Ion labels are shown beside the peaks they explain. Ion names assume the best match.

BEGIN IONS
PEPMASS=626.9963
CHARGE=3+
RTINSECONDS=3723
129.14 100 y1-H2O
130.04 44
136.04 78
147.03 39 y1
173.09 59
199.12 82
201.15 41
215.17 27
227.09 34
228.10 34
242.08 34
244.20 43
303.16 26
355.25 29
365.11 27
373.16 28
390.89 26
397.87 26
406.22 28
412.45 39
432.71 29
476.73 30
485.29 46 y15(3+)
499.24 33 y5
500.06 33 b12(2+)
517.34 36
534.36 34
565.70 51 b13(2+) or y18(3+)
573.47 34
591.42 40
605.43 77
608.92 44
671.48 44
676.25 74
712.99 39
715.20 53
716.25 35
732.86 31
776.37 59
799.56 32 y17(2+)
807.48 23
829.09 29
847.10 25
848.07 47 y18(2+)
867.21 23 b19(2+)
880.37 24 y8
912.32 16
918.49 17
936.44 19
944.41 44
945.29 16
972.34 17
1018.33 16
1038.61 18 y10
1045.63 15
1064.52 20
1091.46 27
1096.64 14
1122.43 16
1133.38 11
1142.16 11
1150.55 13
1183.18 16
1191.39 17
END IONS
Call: [+42.0106]-AAPGSLSASGSAMLHGPVVK [90%]
Modified residues: acetylation on the N-terminus
Theoretical neutral mass: 1877.9669 Da
Precursor mass error: +0.1 ppm
Intensity explained: 20%
Cleavages seen: 7 of 19
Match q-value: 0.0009
Residues whose order the peaks leave open: A1-A2, G4-S5, L6-G10, S11-A12, M13-H15, G16-V19

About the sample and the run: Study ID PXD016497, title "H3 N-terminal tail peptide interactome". The sample was sourced from Xenopus laevis. Sample details: material: egg extract; extract: biotinylated H3.3 N-terminal tail peptide pull-down, streptavidin beads. Protease used: trypsin. Data were collected with HCD fragmentation on Orbitrap Fusion. Fragments were measured at unit resolution, so match them within 0.5 m/z.